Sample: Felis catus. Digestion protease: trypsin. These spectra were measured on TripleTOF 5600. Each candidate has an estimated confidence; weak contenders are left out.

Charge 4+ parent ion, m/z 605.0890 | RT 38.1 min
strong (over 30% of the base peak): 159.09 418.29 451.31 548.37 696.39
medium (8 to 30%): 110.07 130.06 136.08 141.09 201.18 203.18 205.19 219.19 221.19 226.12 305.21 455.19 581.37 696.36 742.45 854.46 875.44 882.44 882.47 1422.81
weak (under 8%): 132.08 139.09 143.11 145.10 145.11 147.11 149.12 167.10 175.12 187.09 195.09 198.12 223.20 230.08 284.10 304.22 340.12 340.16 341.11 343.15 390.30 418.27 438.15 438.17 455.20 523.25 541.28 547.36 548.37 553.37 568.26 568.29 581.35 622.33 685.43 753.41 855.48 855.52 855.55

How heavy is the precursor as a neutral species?
With 1.00728 as the proton mass, (m/z − 1.00728) × 4 = 2416.327 Da.

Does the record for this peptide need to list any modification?
Reportable modification: yes; an iTRAQ 8-plex tag on the N-terminus and an iTRAQ 8-plex tag on K15.

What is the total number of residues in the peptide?
The peptide has 15 residues.

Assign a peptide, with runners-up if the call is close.
(+304.21)-LYDWIPQNDLLGHPK(+304.21) 0.99

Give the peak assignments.
- b3, 696.39
- y2, 548.37
- immonium W, 159.09
- b1, 418.29
- y1, 451.31
- immonium H, 110.07
- int PQ, 226.12
- int PQND, 455.19
- b4, 882.47
- y10, 1422.81
- immonium Y, 136.08
- y4, 742.45
- b2, 581.37
- int PQN, 340.16
- int GH, 195.09
- int PQ-CO, 198.12
- a2, 553.37
- a1, 390.30
- y3, 685.43

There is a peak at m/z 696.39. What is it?
m/z 696.39: b3, the first 3 residues (LYD), charge 1+.

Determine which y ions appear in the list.
y1, y2, y3, y4 and y10.